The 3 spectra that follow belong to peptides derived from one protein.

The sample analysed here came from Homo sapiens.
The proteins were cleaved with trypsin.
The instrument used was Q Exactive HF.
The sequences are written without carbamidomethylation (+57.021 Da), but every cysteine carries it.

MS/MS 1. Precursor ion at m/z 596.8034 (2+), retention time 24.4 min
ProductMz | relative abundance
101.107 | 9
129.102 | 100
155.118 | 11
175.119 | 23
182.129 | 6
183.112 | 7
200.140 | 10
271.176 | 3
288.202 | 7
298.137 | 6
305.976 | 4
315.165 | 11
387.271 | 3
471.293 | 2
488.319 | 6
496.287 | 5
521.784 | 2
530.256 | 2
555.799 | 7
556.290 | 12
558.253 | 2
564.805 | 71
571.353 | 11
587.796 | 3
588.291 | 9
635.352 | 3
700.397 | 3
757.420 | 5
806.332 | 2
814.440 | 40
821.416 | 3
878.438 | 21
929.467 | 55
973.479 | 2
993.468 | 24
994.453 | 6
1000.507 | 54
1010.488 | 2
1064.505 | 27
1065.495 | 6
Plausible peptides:
1. KADGGEM[Oxidation]TVIR 99%
Fragment matches:
101.107 → a1
175.119 → y1
182.129 → b2-H2O
183.112 → b2-NH3
200.140 → b2
271.176 → y2-NH3
288.202 → y2
298.137 → b3-NH3
315.165 → b3
387.271 → y3
471.293 → y4-NH3
488.319 → y4
530.256 → a6
558.253 → b6
564.805 → prec-CH4SO²⁺
571.353 → y5-CH4SO
587.796 → prec-H2O²⁺
588.291 → prec-NH3²⁺
635.352 → y5
700.397 → y6-CH4SO
757.420 → y7-CH4SO
806.332 → b8
814.440 → y8-CH4SO
821.416 → y7
878.438 → y8
929.467 → y9-CH4SO
993.468 → y9
1000.507 → y10-CH4SO
1064.505 → y10

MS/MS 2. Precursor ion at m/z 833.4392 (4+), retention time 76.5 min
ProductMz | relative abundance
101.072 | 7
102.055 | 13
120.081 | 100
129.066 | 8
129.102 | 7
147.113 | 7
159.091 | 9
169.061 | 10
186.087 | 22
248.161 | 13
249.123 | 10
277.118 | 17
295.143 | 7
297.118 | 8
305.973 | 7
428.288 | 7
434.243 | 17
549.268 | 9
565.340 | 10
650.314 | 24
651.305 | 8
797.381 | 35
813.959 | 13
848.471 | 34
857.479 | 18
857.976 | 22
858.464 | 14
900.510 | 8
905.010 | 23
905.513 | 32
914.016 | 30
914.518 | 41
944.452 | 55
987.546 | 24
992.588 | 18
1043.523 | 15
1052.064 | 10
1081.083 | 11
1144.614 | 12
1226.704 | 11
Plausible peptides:
1. KTVVHGGSLIPHPFGVSLFEGQVFFTDWTK 99%
Fragment matches:
101.072 → Imm-Q
102.055 → Imm-E
120.081 → Imm-F
129.102 → y1-H2O
147.113 → y1
159.091 → Imm-W
186.087 → internal-GQ
248.161 → y2
249.123 → internal-FT
277.118 → internal-FE
295.143 → internal-FF
428.288 → b4
434.243 → y3
549.268 → y4
565.340 → b5
650.314 → y5
797.381 → y6
813.959 → b16²⁺
848.471 → b17-H2O²⁺
857.479 → b17²⁺
857.976 → b17²⁺ M+1
905.010 → b18-H2O²⁺
905.513 → b18-NH3²⁺
914.016 → b18²⁺
914.518 → b18²⁺ M+1
944.452 → y7
987.546 → b19²⁺
992.588 → b10
1043.523 → y8
1052.064 → b20²⁺
1144.614 → b22²⁺
1226.704 → b12

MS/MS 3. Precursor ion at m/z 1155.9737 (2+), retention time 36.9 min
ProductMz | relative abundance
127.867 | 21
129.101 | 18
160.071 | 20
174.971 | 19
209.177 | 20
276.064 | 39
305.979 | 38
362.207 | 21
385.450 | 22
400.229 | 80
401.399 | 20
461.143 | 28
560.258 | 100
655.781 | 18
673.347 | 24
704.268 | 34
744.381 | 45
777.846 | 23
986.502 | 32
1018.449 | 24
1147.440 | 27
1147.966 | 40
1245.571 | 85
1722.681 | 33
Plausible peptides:
1. CDGQKDCSDGSDELALCPQR 99%
Fragment matches:
276.064 → b2
400.229 → y3
461.143 → b4
560.258 → y4
673.347 → y5
704.268 → b6
744.381 → y6
986.502 → y8
1018.449 → y18²⁺
1147.440 → prec-NH3²⁺
1245.571 → y11
1722.681 → y15

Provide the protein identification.
Low-density lipoprotein receptor-related protein 2 (LRP2, P98164).